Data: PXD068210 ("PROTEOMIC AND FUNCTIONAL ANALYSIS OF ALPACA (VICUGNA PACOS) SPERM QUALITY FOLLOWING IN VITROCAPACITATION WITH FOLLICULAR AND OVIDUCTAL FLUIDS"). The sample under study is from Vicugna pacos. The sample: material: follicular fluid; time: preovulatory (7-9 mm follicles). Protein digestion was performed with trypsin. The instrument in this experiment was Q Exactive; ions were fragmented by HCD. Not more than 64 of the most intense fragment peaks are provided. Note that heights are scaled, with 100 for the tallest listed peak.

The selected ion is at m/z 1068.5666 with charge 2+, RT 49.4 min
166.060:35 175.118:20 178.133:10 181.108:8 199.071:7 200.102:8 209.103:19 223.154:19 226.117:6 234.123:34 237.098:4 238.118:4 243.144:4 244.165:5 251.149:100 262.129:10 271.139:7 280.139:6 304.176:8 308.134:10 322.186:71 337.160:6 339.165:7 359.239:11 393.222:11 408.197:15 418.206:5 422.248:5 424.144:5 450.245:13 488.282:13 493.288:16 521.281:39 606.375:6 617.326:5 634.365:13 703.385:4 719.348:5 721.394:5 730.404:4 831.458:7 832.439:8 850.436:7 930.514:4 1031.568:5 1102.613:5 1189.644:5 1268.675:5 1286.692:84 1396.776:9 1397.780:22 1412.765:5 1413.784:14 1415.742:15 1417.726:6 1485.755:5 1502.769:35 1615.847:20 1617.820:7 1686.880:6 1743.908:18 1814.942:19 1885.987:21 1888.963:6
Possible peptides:
1) IHAAGALSEPSATVTIEELAR, confident
Formula: C92H154N26O32; Calculated mass: 2135.1222 Da; Precursor mass error: -1.7 ppm; Share of listed intensity explained: 74%; Bonds covered: 18 of 20; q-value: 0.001; From protein: Alpha-1B-glycoprotein isoform X1 (A1BG, A0A6J0B390); Position in protein: 187-207; Protein's organism: Vicugna pacos; Observed mass: 2135.119 Da
Explained peaks: {"251.15": "b2", "1286.69": "y12", "322.19": "b3", "521.28": "b6", "1502.77": "y14", "1885.99": "y19", "175.12": "y1", "1615.85": "y15", "209.10": "internal HA", "1814.94": "y18", "223.15": "a2", "1743.91": "y17", "493.29": "a6", "1415.74": "y13", "450.25": "b5", "488.28": "y4", "634.37": "b7", "359.24": "y3", "393.22": "b4", "200.10": "internal AAG", "304.18": "b3-H2O", "832.44": "b9-H2O", "181.11": "internal HA-CO", "271.14": "internal AAGA", "831.46": "y7", "850.44": "b9", "1686.88": "y16", "337.16": "internal HAAG", "280.14": "internal HAA", "1268.68": "y12-H2O", "1031.57": "y9", "422.25": "a5", "1102.61": "y10", "617.33": "y5", "1189.64": "y11", "721.39": "b8", "1485.76": "y14-NH3", "703.39": "b8-H2O", "730.40": "y6", "930.51": "y8"}